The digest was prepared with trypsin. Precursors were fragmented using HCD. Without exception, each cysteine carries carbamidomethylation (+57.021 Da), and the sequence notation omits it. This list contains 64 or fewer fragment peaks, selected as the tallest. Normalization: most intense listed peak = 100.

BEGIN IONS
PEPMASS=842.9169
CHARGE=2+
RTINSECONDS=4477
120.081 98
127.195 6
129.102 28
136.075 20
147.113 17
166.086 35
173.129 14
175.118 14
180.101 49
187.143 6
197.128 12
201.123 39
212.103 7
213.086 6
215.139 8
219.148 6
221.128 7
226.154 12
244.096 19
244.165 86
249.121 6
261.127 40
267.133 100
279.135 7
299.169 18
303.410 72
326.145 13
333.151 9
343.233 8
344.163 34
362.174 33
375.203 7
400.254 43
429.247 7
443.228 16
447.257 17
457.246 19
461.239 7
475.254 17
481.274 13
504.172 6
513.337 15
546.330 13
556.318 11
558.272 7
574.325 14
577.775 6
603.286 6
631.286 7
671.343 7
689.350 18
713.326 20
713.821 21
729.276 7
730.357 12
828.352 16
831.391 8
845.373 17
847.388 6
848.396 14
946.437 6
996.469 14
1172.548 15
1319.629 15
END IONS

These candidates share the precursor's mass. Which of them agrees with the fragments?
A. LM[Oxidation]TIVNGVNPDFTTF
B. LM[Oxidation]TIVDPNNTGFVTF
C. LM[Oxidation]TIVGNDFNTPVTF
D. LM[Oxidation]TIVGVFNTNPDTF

B fits best.

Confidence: firm
Marked peaks: y1 166.086, y2 267.133, y6 671.343, y9 996.469, b2 261.127, b3 362.174, b4 475.254, b5 574.325, b6 689.350, b11 1172.548, b12 1319.629, y2-H2O 249.121, b2-CH4SO 197.128, b3-H2O 344.163, b4-H2O 457.246, b5-H2O 556.318, a5 546.330, internal PNN 326.145, internal M[Oxidation]TIV 461.239, internal PNNTGF 631.286, Imm-F 120.081